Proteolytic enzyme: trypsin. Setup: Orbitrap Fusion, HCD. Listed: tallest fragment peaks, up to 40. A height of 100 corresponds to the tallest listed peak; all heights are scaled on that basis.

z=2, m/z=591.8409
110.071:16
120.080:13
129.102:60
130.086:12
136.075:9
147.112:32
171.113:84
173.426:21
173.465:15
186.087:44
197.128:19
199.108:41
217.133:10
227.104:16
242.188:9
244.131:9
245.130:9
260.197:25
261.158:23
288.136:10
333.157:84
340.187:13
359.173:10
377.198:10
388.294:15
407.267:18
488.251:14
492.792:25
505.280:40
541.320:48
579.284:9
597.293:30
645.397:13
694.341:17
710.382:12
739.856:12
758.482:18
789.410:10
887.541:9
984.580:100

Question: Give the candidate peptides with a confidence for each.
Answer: TPPELAADIKK
Certainty: firm, 98%
Runners-up: none in contention

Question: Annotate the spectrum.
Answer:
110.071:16 none
120.080:13 none
129.102:60 y1-H2O
130.086:12 y1-NH3
136.075:9 none
147.112:32 y1
171.113:84 a2
173.426:21 none
173.465:15 none
186.087:44 none
197.128:19 none
199.108:41 b2
217.133:10 none
227.104:16 none
242.188:9 none
244.131:9 none
245.130:9 none
260.197:25 none
261.158:23 none
288.136:10 none
333.157:84 none
340.187:13 int. PEL
359.173:10 none
377.198:10 none
388.294:15 y3
407.267:18 none
488.251:14 none
492.792:25 y9²⁺
505.280:40 none
541.320:48 y10²⁺
579.284:9 none
597.293:30 int. PELAAD
645.397:13 y6
694.341:17 none
710.382:12 none
739.856:12 none
758.482:18 y7
789.410:10 none
887.541:9 none
984.580:100 y9

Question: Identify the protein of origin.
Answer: Cell shape-determining protein MreB (ppx, D5RDX3), residues 282 to 292.